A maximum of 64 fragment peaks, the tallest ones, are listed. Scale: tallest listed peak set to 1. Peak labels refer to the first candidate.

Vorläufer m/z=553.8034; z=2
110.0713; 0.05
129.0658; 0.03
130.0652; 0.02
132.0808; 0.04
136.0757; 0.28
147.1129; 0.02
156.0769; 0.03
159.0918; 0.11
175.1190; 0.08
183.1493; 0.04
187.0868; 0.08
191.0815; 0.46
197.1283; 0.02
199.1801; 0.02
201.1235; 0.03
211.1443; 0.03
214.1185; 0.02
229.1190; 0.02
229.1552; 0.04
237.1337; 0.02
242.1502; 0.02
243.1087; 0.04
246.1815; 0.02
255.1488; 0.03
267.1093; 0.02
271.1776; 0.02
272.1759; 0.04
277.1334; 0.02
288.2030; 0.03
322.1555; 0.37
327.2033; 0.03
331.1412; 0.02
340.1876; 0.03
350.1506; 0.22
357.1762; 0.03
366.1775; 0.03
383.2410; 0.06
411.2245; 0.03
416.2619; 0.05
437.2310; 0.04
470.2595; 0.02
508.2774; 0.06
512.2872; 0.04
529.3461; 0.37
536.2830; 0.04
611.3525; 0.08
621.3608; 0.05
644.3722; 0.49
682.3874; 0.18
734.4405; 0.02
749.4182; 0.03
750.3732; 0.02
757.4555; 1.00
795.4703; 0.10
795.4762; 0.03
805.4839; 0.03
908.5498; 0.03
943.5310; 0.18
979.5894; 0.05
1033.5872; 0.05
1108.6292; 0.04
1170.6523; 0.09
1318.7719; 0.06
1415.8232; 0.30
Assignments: y1 +R 175.1190, y2 +L 288.2030, y3 +Q 416.2619, y4 +I 529.3461, y5 +D 644.3722, y6 +I 757.4555, y7 +W 943.5310, b2 +YW 350.1506, y2-NH3 271.1776, a2 322.1555, int(ID-CO) 201.1235, int(ID) 229.1190, int(IQ) 242.1502, int(DIQ) 357.1762, int(IDIQ) 470.2595, immonium Y 136.0757, immonium W 159.0918
Proposed peptide: YWIDIQLR
Probability correct: 0.99
PTMs: none
Elemental formula: C53H79N13O13
Error: +0.2 ppm
Share of listed intensity explained: 56%
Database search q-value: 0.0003
From protein: Pre-mRNA-processing-splicing factor 8 (Prpf8, Q99PV0)
Organism: Mus musculus
Precursor neutral mass: 1105.592 Da
Residues the ladder does not order: none

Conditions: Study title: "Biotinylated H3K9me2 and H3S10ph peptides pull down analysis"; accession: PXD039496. The origin of the sample is Mus musculus. The sample: strain: EGFP-SSC cell line; material: spermatogonial stem cell lysate; treatment: H3K9me2 peptide bait; time: 48 h differentiation co-culture; extract: biotin-streptavidin peptide pull-down, on-bead digest. The enzyme used for digestion was trypsin. Data were collected on Orbitrap Fusion Lumos. Multiply charged fragments may be listed at their singly charged m/z, since the data were charge-deconvoluted.